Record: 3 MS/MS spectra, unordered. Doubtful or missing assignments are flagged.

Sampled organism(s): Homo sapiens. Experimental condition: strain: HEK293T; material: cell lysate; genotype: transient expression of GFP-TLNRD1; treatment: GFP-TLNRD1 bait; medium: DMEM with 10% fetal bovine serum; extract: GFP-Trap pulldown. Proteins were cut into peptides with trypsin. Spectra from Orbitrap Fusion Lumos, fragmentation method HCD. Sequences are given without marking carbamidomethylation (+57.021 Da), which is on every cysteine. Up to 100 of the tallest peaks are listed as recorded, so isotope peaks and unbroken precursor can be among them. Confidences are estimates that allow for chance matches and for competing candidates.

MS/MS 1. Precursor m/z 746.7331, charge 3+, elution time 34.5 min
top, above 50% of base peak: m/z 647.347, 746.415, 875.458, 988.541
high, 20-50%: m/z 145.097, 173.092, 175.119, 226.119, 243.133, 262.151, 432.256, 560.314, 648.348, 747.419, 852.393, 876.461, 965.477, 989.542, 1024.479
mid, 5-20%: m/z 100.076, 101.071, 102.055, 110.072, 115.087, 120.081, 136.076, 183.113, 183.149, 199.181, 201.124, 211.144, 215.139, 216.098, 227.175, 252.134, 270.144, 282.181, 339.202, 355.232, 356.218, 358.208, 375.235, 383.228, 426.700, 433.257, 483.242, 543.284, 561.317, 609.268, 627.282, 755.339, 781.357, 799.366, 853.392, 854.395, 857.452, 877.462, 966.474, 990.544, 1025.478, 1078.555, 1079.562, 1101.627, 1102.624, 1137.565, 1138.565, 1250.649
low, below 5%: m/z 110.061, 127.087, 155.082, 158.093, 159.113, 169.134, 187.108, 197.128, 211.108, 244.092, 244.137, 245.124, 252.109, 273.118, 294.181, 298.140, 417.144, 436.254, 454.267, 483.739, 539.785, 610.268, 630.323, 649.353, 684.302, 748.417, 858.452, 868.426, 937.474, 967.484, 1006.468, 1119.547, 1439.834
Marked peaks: no assignments
Best candidate: unassigned
Precursor neutral mass: 2237.177 Da

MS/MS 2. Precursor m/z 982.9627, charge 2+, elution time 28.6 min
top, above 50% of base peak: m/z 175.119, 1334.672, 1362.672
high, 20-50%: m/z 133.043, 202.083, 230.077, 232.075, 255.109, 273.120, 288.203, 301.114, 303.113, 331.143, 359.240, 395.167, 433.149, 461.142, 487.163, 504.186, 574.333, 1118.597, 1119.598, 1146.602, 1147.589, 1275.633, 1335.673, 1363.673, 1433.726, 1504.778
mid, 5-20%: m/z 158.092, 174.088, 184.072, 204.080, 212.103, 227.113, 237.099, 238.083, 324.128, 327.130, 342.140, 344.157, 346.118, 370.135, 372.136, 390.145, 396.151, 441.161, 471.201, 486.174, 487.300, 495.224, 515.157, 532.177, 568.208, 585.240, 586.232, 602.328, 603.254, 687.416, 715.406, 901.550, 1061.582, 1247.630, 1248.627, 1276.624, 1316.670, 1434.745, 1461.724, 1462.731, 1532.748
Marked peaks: no assignments
Best candidate: no reliable match
Precursor neutral mass: 1963.911 Da

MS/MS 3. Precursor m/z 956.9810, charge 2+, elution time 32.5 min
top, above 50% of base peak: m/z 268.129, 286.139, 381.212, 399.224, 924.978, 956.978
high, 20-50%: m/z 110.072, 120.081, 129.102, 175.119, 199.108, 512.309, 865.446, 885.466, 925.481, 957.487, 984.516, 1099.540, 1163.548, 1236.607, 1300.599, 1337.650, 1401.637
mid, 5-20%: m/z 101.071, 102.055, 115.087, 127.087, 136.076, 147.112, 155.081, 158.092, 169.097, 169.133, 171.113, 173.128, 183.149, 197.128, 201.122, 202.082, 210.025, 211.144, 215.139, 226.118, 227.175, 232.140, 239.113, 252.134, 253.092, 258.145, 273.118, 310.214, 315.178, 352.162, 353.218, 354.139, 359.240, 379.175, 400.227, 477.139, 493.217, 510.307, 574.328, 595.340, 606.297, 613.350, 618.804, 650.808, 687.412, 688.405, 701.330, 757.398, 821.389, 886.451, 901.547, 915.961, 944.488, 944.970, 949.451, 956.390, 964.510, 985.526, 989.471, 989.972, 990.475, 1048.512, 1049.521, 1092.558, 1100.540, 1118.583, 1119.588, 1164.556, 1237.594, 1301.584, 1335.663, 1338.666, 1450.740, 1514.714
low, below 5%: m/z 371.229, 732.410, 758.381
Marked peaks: immonium Q = 101.071, immonium H = 110.072, y1-NH3 = 158.092, a2 = 171.113, internal LS-CO = 173.128, y1 = 175.119, internal LT-H2O = 197.128, b2 = 199.108, internal LS = 201.122, internal LT = 215.139, internal IL = 227.175, y2 = 232.140, internal TH = 239.113, internal HD = 253.092, a3 = 258.145, b3-H2O = 268.129, b3 = 286.139, y3-CH4SO = 315.178, internal HDV = 352.162, internal THD = 354.139, a4 = 371.229, y3 = 379.175, b4-H2O = 381.212, b4 = 399.224, b4+i = 400.227, y4 = 493.217, b5 = 512.309, b6-H2O = 595.340, y5 = 606.297, b6 = 613.350, y11-CH4SO^2 = 618.804, y11^2 = 650.808, y12^2 = 701.330, b7-H2O = 732.410, y7-CH4SO = 757.398, y7 = 821.389, b8 = 865.446, precursor-CH4SO^2 = 924.978, precursor-CH4SO^2+i = 925.481, y8 = 949.451, precursor^2 = 956.978, precursor^2+i = 957.487, b9 = 964.510, y9-CH4SO = 984.516, y9-CH4SO+i = 985.526, y9 = 1048.512, y9+i = 1049.521, b10 = 1092.558, y10 = 1163.548, y10+i = 1164.556, y11-CH4SO = 1236.607, y11 = 1300.599, y12-CH4SO = 1337.650, y12 = 1401.637, y13-CH4SO = 1450.740, y13 = 1514.714
Best candidate: [Formyl]-GLSILTHDVQSQLNM[Oxidation]GR
Match confidence: 85%
Alternative assignments: n/a
Mods: formylation on the N-terminus and oxidation on M15 | Molecular formula: C79H133N25O28S | Backbone bonds with an ion: 14 of 16 | Precursor neutral mass: 1911.947 Da